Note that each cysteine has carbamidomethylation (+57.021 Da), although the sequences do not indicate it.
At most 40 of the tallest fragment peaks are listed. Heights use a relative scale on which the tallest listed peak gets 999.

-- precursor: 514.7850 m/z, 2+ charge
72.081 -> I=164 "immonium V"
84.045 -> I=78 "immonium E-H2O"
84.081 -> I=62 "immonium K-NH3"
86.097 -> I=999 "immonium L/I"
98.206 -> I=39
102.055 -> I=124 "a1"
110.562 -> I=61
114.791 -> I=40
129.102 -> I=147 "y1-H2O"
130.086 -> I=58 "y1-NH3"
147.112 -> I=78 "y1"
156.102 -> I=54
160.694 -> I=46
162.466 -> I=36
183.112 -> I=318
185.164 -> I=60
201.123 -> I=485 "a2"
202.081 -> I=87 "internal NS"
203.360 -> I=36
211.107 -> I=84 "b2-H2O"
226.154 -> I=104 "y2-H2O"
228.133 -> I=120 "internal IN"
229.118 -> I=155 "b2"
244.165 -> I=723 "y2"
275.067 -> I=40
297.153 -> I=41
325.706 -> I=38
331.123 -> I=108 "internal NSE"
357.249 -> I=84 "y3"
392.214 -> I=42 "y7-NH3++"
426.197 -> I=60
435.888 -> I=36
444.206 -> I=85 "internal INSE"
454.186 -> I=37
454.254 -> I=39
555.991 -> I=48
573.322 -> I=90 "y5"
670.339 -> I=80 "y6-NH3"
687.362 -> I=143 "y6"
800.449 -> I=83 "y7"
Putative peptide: EVINSEIPK, confident, 99%
PTMs: none | Chemical formula: C45H77N11O16 | Explained intensity: 80% | Backbone bonds with an ion: 6 of 8 | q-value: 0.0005 | Order not shown by the fragments: E1-V2, S5-E6

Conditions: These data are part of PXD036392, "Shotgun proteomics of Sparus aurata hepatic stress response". The specimen is from Sparus aurata. The sample: material: liver; trial: net handling; time: 45 days. The proteins underwent trypsin digestion. The experiment used Q Exactive as its mass spectrometer.